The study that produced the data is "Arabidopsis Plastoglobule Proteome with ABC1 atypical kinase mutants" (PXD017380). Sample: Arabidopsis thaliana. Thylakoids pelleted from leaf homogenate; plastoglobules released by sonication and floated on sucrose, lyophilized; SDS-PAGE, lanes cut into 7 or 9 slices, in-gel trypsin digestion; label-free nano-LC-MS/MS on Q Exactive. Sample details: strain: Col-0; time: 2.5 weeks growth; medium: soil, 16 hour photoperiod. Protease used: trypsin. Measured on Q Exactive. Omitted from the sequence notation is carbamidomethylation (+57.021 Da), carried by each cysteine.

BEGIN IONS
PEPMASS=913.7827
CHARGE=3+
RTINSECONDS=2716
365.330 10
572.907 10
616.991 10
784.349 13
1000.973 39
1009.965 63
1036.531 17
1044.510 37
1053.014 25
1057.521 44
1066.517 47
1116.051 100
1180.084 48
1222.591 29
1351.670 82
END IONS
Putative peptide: GPFENLLQHLSDPW(diox)HNTIVQTFN
Confidence: very low, 35%
Other candidates: -
Peak labels: [(1000.973, "b17-H2O^2+"), (1036.531, "b9"), (1057.521, "b18-H2O^2+"), (1066.517, "b18^2+"), (1116.051, "b19^2+"), (1180.084, "b20^2+"), (1351.670, "b12")]